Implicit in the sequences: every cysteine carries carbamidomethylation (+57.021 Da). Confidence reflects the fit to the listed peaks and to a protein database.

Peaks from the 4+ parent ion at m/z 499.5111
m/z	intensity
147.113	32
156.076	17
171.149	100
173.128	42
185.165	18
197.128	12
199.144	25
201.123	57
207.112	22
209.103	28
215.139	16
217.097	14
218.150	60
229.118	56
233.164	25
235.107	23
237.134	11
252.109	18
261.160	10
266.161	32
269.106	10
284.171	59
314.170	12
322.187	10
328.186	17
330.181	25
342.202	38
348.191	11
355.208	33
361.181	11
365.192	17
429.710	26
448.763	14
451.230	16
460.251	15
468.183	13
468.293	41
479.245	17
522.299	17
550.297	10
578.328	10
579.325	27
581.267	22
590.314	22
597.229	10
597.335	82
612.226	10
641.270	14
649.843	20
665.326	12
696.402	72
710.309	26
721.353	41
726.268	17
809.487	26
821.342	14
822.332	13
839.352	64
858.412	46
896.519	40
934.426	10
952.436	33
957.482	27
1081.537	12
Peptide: LNHTDEELFSLVELAHK 99%
Mods: none; Chemical formula: C89H139N23O29; Theoretical neutral mass: 1994.0109 Da; Precursor mass error: +2.2 ppm; Share of listed intensity explained: 46%; Bond coverage: 13 of 16; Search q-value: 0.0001; Protein match: Amidohydrolase family (COPRO5265_1117, B5Y9H8); Location: 203-219; Protein's organism: Coprothermobacter proteolyticus; Observed mass: 1994.015 Da
Fragment matches: 147.113: y1 | 266.161: y2-H2O | 284.171: y2 | 322.187: internal-LAH | 330.181: internal-LFS-H2O | 342.202: internal-LVE | 348.191: internal-LFS | 355.208: y3 | 365.192: b3 | 448.763: y8(2+) | 451.230: internal-ELAH | 468.183: internal-NHTD | 468.293: y4 | 522.299: y9(2+) | 579.325: y5-H2O | 581.267: b5 | 597.335: y5 | 696.402: y6 | 710.309: b6 | 809.487: y7 | 821.342: b7-H2O | 822.332: b7-NH3 | 839.352: b7 | 896.519: y8 | 934.426: b8-H2O | 952.436: b8
Further peaks fit a co-eluting peptide: VVDLIVHMASVDAK, charge 3, m/z 499.61; its peaks: 199.144: b2 | 218.150: y2 | 314.170: b3 | 590.314: y6 | 721.353: y7 | 858.412: y8 | 957.482: y9

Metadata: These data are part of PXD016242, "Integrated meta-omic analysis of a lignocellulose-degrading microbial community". Sample conditions: organism: SEM1b microbial consortium (Ruminiclostridium thermocellum, Coprothermobacter proteolyticus, Methanothermobacter thermautotrophicus and others); material: cells from culture; medium: spruce cellulose medium; time: 13 h. The proteins were cleaved with trypsin. Tandem mass spectra were obtained on Q Exactive by means of HCD fragmentation.